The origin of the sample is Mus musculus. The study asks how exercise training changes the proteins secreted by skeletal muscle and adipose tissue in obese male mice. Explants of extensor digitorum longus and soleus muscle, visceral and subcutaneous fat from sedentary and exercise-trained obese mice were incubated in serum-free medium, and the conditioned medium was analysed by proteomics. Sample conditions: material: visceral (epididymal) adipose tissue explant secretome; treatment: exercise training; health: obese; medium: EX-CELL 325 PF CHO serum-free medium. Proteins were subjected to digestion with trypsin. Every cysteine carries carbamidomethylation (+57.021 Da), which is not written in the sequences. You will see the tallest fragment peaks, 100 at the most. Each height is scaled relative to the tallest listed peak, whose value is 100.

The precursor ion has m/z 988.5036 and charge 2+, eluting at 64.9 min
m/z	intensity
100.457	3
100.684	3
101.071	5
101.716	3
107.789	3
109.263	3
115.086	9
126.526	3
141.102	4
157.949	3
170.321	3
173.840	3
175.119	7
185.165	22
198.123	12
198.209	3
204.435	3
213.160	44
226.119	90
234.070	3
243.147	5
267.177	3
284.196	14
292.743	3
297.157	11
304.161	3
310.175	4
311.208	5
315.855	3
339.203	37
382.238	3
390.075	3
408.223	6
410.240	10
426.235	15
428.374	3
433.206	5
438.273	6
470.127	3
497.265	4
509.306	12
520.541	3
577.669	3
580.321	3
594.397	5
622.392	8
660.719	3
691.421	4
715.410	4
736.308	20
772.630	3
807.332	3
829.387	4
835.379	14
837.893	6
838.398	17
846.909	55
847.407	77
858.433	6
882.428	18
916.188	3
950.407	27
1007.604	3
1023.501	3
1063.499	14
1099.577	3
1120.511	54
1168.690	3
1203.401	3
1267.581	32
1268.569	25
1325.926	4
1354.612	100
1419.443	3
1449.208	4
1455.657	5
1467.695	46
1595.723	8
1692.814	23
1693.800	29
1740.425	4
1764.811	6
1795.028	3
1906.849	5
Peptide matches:
  VLAPQISFGLDVSSEEER [very strong, 99%]
Formula: C86H138N22O31 | Precursor error: +1.4 ppm | Explained intensity: 76% | Cleavages seen: 13 of 17 | Protein: Ribosyldihydronicotinamide dehydrogenase [quinone] (Nqo2, Q9JI75) | Protein's organism: Mus musculus | Measured neutral mass: 1974.993 Da | Residues the ladder does not order: V1-L2, P4-Q5, S13-E15
Fragment ions: 101.071: imm. Q, 175.119: y1, 185.165: a2, 198.123: internal PQ-CO, 213.160: b2, 226.119: internal PQ, 284.196: b3, 297.157: internal APQ, 304.161: y2, 339.203: internal PQI, 410.240: internal LAPQ, 426.235: internal PQIS, 433.206: y3, 509.306: b5, 594.397: a6, 622.392: b6, 736.308: y6, 835.379: y7, 838.398: y15-NH3^2, 846.909: y15^2, 847.407: y15^2+i, 882.428: y16^2, 950.407: y8, 1063.499: y9, 1120.511: y10, 1267.581: y11, 1354.612: y12, 1467.695: y13, 1692.814: y15